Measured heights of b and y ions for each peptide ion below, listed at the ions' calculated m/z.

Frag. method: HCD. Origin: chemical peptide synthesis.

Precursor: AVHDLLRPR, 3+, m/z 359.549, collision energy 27
136.589/4 y2++
171.113/34 b2
175.119/27 y1
214.640/2 y3++
271.182/6 y4++
272.172/43 y2
308.172/16 b3
327.724/164 y5++
385.238/238 y6++
403.238/2 b7++
423.199/10 b4
428.273/6 y3
453.767/1000 y7++
503.301/101 y8++
536.283/6 b5
541.357/11 y4
654.441/30 y5
769.468/30 y6

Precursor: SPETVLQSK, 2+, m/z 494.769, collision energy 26
147.113/32 y1
185.092/311 b2
234.145/135 y2
287.682/5 y5++
314.135/163 b3
362.203/134 y3
402.727/12 y7++
415.182/87 b4
451.253/1000 y8++
475.287/300 y4
514.251/59 b5
574.356/240 y5
627.335/31 b6
675.404/511 y6
755.393/25 b7
804.446/527 y7
901.499/39 y8

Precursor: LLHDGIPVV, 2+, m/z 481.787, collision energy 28
118.086/285 y1
217.155/50 y2
227.175/5 b2
314.207/222 y3
325.187/12 b6++
364.234/36 b3
373.713/457 b7++
423.248/9 b8++
479.261/27 b4
536.283/200 b5
649.367/1000 b6
746.420/82 b7
845.488/282 b8

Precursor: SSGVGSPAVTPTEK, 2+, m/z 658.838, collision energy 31
147.113/49 y1
175.071/82 b2
232.093/277 b3
276.155/36 y2
331.161/145 b4
377.203/15 y3
388.183/36 b5
421.735/199 y8++
465.251/44 y9++
474.256/503 y4
475.215/37 b6
575.304/257 y5
643.305/23 b8
674.372/87 y6
745.409/61 y7
842.462/1000 y8
929.494/173 y9
986.515/802 y10
1085.584/20 y11
1142.605/44 y12

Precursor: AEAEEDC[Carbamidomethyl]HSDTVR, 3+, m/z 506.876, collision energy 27
175.119/18 y1
201.087/278 b2
272.124/29 b3
274.187/4 y2
357.680/9 y6++
375.235/27 y3
401.167/7 b4
437.695/57 y7++
490.262/14 y4
495.209/79 y8++
559.730/155 y9++
577.294/46 y5
624.251/171 y10++
659.770/1000 y11++
714.353/29 y6
724.291/71 y12++
874.384/18 y7
989.411/15 y8
1118.453/15 y9

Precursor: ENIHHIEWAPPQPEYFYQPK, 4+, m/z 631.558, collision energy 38
147.113/232 y1
244.093/139 b2
244.166/792 y2
372.224/48 y3
437.214/125 b7++
494.236/162 b4
517.256/51 b13+++
530.254/483 b8++
535.287/190 y4
565.773/1000 b9++
614.299/354 b10++
631.295/390 b5
682.356/185 y5
744.379/286 b6
775.381/52 b13++
845.419/449 y6
873.421/429 b7
974.462/157 y7
1059.501/131 b8
1071.515/252 y8
1130.538/318 b9